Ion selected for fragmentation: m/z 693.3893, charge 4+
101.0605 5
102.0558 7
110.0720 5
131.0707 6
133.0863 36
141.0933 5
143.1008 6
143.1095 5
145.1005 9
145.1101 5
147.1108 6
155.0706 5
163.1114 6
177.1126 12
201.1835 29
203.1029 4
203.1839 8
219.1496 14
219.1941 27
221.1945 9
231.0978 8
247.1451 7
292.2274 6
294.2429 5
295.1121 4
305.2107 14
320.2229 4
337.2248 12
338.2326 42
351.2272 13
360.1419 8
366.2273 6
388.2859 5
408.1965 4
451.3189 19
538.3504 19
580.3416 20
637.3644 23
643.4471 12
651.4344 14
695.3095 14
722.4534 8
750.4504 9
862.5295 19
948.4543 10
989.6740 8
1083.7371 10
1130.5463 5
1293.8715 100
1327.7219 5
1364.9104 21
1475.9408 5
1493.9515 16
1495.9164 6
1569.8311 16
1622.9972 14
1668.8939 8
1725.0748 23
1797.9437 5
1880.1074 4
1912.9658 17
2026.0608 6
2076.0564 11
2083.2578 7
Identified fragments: 102.0558 is imm(E), 219.1496 is a2, 247.1451 is b2, 305.2107 is cleaved tag, 360.1419 is internal TEE, 451.3189 is y1, 538.3504 is y2, 643.4471 is internal PLK[iTRAQ8plex], 651.4344 is y3, 862.5295 is y10^2, 1083.7371 is y4, 1130.5463 is b12-H2O, 1293.8715 is y6, 1327.7219 is y20-NH3^2, 1364.9104 is y7, 1475.9408 is y8-H2O, 1493.9515 is y8, 1622.9972 is y9
Match: VFSNGADLSGVTEEAPLK[iTRAQ8plex]LSK[iTRAQ8plex]
Certainty: almost certain, 99%
PTMs: an iTRAQ 8-plex tag on K18 and an iTRAQ 8-plex tag on K21; Molecular formula: C109[13C]14H204N30[15N]2O39; Monoisotopic mass: 2769.5374 Da; Mass error: -3.3 ppm; Bonds covered: 10 of 20; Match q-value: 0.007; Protein match: Alpha-1-antitrypsin (SERPINA1, P01009); Order taken from the database: V1-F2, S3-V11, P16-L17

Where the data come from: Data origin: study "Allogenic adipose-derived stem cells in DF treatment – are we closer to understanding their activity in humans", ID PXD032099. The biological material was derived from Homo sapiens. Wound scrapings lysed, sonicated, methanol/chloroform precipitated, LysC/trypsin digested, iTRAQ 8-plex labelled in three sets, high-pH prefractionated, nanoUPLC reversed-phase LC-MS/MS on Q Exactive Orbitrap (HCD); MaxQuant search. Digestion: trypsin. The measurements were made on Q Exactive. These are deconvoluted peaks, so an ion of higher charge, the precursor included, can appear at its 1+ m/z.